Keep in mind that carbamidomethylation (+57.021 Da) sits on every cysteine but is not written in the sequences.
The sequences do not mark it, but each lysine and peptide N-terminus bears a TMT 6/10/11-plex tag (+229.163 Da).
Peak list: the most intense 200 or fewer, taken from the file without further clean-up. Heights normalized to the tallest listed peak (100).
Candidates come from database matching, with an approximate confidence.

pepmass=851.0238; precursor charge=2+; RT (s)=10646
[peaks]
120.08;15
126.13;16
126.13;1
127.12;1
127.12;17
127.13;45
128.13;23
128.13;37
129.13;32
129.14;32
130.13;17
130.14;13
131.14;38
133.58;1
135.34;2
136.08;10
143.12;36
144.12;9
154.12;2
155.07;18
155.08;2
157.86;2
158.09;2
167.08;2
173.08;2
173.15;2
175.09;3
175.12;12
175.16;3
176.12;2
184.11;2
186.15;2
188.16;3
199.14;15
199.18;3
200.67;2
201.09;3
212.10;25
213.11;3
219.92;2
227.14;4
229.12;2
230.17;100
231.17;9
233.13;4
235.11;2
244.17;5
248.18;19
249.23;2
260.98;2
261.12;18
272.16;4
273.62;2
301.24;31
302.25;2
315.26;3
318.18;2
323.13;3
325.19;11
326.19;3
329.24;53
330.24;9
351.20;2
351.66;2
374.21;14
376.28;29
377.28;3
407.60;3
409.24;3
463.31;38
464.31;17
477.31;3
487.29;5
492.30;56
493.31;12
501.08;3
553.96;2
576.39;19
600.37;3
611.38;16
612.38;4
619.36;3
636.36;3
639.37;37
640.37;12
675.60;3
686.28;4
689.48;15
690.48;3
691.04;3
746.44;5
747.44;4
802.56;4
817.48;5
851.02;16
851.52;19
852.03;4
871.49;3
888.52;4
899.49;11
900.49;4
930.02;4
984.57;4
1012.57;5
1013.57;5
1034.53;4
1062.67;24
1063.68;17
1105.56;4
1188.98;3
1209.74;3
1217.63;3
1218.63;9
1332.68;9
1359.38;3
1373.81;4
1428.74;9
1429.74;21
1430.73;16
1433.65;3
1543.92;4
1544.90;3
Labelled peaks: 376.28 -> y1, 463.31 -> y2, 576.39 -> y3, 689.48 -> y4, 802.56 -> y5, 1062.67 -> y7, 1209.74 -> y8, 329.24 -> b1, 492.30 -> b2, 639.37 -> b3, 899.49 -> b5, 1012.57 -> b6, 301.24 -> a1, 611.38 -> a3, 871.49 -> a5, 984.57 -> a6, 233.13 -> internal PY-CO, 261.12 -> internal PY, 374.21 -> internal PYL, 487.29 -> internal PYLL, 600.37 -> internal PYLLI, 120.08 -> immonium F, 136.08 -> immonium Y, 230.17 -> tag ion, 126.13 -> reporter, 126.13 -> reporter, 127.12 -> reporter, 127.12 -> reporter, 127.13 -> reporter, 128.13 -> reporter, 128.13 -> reporter, 129.13 -> reporter, 129.14 -> reporter, 130.13 -> reporter, 130.14 -> reporter, 131.14 -> reporter, 231.17 -> tag ion M+1, 302.25 -> a1 M+1, 330.24 -> b1 M+1, 377.28 -> y1 M+1, 464.31 -> y2 M+1, 493.31 -> b2 M+1, 612.38 -> a3 M+1, 640.37 -> b3 M+1, 690.48 -> y4 M+1, 900.49 -> b5 M+1, 1013.57 -> b6 M+1, 1063.68 -> y7 M+1
Candidate: VYFPYLLISK
How sure: 99%
Modified residues: only the fixed ones | Error: +0.7 ppm | Cleavages seen: 8 of 9 | Protein match: DNA polymerase delta catalytic subunit (POLD1, P28340) | Measured neutral mass: 1700.033 Da

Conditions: The sample under study is from Homo sapiens. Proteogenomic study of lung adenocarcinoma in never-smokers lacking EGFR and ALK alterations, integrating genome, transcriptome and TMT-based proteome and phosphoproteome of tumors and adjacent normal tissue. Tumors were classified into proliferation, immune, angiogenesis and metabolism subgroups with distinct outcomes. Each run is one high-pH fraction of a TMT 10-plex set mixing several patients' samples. Conditions of this sample: material: lung tissue; clinical group: never-smoker lung adenocarcinoma without EGFR or ALK alteration; extract: tryptic peptides, high-pH reversed-phase fraction, global proteome; fraction: 13. The protease here was trypsin. For these measurements the instrument was Q Exactive and fragmentation was done by HCD.